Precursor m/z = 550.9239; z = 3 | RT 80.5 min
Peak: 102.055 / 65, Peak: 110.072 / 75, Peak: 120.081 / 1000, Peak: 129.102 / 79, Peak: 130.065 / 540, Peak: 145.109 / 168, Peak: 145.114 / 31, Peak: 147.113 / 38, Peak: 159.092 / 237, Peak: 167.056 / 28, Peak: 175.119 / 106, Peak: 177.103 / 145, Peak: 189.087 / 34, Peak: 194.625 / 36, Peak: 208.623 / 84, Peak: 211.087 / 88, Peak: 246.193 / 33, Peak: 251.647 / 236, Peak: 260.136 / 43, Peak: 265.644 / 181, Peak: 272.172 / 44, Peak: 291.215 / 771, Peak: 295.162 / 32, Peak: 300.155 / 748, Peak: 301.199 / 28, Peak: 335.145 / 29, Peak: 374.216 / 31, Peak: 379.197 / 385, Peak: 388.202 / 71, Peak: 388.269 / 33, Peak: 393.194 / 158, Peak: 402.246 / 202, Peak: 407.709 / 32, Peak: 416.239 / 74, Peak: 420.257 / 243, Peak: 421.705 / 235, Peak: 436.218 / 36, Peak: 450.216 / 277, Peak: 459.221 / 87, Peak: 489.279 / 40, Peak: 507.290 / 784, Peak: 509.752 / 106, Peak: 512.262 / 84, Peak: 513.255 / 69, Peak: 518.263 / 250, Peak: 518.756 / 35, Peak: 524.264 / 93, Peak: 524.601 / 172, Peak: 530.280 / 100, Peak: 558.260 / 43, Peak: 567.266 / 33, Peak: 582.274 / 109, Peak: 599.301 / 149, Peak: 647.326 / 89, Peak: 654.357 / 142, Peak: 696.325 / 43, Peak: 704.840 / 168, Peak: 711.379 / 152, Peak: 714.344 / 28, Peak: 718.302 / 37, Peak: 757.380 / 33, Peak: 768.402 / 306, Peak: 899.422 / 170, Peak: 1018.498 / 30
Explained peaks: y1 291.215, y2 420.257, y3 507.290, y4 654.357, y5 711.379, y6 768.402, b1 260.136, b2 416.239, b2++ 208.623, b3 530.280, b3++ 265.644, y2-H2O 402.246, y3-H2O 489.279, y10-H3PO4++ 647.326, b3-NH3 513.255, b4-H3PO4 599.301, b4-H3PO4++ 300.155, b5-H3PO4++ 393.194, b6-H3PO4++ 421.705, b7-H3PO4 899.422, b7-H3PO4++ 450.216, b9-H3PO4++ 567.266, prec-H3PO4+++ 518.263, E immonium 102.055, F immonium 120.081, W immonium 159.092, tag ion 145.109
Proposed sequence: (itraq4)-DRNS(ph)WGGFSEK(itraq4)
Probability correct: 99%
Lower-ranked matches: none
Matched intensity: 68%
Source protein: Atlastin-1 (Atl1, Q8BH66)
Observed mass: 1649.750 Da

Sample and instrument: The sample comes from Mus musculus. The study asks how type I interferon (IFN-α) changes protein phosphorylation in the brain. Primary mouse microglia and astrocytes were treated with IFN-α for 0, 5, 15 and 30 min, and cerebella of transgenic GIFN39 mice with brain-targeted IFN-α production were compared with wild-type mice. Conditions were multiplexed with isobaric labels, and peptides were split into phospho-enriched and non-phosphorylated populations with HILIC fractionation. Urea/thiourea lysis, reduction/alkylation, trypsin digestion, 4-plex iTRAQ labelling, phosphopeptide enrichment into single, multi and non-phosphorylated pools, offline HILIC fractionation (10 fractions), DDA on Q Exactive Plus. The sample: material: primary astrocytes; extract: singly phosphorylated peptides; fraction: 2. Proteins were subjected to digestion with trypsin.